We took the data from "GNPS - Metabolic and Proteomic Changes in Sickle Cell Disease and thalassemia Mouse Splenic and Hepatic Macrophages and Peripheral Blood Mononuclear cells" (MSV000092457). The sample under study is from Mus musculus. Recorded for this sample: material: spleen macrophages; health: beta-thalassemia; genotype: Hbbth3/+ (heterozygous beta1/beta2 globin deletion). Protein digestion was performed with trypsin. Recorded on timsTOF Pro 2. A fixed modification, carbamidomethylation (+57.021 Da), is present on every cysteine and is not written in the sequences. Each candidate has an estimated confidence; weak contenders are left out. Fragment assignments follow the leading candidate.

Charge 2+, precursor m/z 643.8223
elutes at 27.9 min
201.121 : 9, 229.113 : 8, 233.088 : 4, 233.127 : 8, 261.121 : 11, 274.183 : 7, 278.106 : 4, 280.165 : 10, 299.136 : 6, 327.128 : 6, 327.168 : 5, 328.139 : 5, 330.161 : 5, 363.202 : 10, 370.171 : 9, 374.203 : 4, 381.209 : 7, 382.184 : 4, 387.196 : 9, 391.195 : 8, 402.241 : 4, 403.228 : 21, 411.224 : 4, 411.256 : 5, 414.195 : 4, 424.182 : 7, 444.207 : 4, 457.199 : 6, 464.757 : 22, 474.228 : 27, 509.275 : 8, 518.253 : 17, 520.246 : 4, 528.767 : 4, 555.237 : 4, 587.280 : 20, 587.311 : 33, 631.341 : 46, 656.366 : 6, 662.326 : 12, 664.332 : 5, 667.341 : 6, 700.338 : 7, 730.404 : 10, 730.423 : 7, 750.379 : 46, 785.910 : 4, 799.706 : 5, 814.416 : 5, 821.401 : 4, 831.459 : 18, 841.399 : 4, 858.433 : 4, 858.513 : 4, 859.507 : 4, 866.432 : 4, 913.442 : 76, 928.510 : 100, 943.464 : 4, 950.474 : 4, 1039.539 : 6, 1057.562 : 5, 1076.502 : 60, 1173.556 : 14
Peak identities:
- y3 +PDR, 387.196
- y4 +S, 474.228
- y5 +L, 587.311
- y6 +Y, 750.379
- y7 +Y, 913.442
- y8 +Y, 1076.502
- y9 +P, 1173.556
- y9++, 587.280
- b3 +LPY, 374.203
- b5 +YY, 700.338
- y3-NH3, 370.171
- y4-NH3, 457.199
First choice: LPYYYLSPDR (near certain, 99%)
Chemical formula: C62H87N13O17 | Bonds covered: 7 of 9 | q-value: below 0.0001 | Protein: Polyunsaturated fatty acid 5-lipoxygenase (Alox5, P48999) | Protein positions: 658-667 | Species: Mus musculus | Neutral mass: 1285.630 Da | Order not fixed by the main ion series: P8-R10